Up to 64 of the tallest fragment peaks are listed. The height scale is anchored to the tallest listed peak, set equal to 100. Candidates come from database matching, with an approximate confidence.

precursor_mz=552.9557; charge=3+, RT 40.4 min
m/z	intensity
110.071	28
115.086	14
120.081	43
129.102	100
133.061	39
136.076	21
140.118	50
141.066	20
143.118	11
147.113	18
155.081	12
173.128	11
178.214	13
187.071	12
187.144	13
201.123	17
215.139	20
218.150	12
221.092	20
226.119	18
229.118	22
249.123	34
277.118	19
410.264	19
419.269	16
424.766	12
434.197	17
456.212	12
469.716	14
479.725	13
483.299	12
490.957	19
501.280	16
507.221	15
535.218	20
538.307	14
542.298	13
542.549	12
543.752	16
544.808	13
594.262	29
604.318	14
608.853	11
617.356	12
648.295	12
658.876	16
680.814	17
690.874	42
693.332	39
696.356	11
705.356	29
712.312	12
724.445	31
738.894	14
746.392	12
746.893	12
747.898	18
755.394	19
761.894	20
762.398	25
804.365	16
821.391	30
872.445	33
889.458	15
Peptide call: FEM(ox)TLTEGSKLEKK (prob. 90%)
PTMs: oxidation on M3; Molecular formula: C72H121N17O25S; Monoisotopic mass: 1655.8440 Da; Mass error: +0.8 ppm; Share of listed intensity explained: 26%; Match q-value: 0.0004; Organism: Homo sapiens; Stretches of unproven order: T4-K13
Fragment assignments: {"imm(F)": 120.081, "y(1)-H2O": 129.102, "y(1)": 147.113, "a(2)": 249.123, "b(2)": 277.118, "y(9)-H2O(2+)": 501.280, "y(11)(2+)": 617.356, "y(12)-CH4SO(2+)": 658.876, "y(12)(2+)": 690.874, "y(13)-H2O(2+)": 746.392, "y(13)-H2O(2+)+i": 746.893, "y(13)(2+)": 755.394}

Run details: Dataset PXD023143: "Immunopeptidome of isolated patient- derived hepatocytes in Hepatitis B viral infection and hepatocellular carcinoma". The material is from Homo sapiens. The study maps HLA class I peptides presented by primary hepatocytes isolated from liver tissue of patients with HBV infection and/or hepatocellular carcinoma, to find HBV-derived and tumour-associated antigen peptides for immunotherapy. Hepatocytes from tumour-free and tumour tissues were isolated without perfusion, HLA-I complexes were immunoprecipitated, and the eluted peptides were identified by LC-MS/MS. Sample details: extract: HLA-I bound peptides (immunoprecipitation). The peptides under study were measured in the absence of a protease digestion step. Spectra were recorded on Orbitrap Fusion Lumos using HCD fragmentation.